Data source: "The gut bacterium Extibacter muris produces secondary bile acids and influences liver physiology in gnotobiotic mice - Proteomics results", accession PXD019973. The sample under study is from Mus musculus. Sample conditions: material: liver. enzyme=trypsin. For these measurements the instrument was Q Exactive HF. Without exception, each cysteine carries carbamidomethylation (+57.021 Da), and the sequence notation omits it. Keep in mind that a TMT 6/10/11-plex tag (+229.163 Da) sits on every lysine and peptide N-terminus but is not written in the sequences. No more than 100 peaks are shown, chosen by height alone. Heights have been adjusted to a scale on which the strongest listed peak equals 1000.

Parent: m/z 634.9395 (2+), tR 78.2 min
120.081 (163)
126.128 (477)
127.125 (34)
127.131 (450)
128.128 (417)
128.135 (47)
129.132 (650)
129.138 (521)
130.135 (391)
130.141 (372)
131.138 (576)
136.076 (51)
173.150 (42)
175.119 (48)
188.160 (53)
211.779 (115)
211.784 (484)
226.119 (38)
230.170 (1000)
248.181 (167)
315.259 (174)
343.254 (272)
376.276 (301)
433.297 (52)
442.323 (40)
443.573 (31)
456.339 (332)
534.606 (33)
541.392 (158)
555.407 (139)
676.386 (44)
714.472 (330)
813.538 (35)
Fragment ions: 126.128 (reporter), 127.125 (reporter), 127.131 (reporter), 128.128 (reporter), 128.135 (reporter), 129.132 (reporter), 129.138 (reporter), 130.135 (reporter), 130.141 (reporter), 131.138 (reporter), 230.170 (whole tag), 315.259 (a1), 343.254 (b1), 376.276 (y1), 456.339 (b2), 555.407 (b3), 714.472 (y4), 813.538 (y5)
Rank 1: IIVPQLK 0.90
Precursor mass error: +0.9 ppm
Explained intensity: 81%
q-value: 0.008
Protein: Aminomethyltransferase, mitochondrial (Amt, Q8CFA2)
Position in protein: 307-313